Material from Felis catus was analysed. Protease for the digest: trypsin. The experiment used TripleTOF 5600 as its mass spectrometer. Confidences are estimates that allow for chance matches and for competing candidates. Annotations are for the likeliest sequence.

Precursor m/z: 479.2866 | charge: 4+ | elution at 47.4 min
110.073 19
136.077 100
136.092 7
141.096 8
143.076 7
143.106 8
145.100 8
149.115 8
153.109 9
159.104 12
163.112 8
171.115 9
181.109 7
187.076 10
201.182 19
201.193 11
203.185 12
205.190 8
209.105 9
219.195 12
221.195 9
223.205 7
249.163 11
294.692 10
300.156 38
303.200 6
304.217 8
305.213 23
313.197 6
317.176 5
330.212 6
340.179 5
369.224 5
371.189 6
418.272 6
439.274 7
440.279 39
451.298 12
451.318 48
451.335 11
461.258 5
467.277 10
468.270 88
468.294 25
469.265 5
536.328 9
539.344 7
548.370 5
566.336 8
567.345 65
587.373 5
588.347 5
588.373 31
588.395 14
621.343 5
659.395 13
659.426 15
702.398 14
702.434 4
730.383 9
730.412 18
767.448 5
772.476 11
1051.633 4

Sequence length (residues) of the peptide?
Length: 11 residues.

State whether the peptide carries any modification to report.
Yes, it carries an iTRAQ 8-plex tag on the N-terminus and an iTRAQ 8-plex tag on K11.

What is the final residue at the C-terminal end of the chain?
Lysine, K.

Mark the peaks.
451.318 is y1+ +K[+304.2054], 588.373 is y2+ +H, 294.692 is y2++, 659.426 is y3+ +A, 330.212 is y3++, 536.328 is y7++, 468.270 is b1+ +[+304.2054]-Y, 567.345 is b2+ +V, 730.412 is b3+ +Y, 440.279 is a1+, 539.344 is a2+, 181.109 is AH-CO internal, 209.105 is AH internal, 300.156 is IGE internal, 110.073 is H immonium, 136.077 is Y immonium, 305.213 is cleaved tag

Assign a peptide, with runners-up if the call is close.
[+304.2054]-YVYIGELLAHK[+304.2054]
Certainty: 99%
Competing matches: none found

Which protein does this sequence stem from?
Paraoxonase (PON1, A0ABI7WBS0), residues 234 to 244.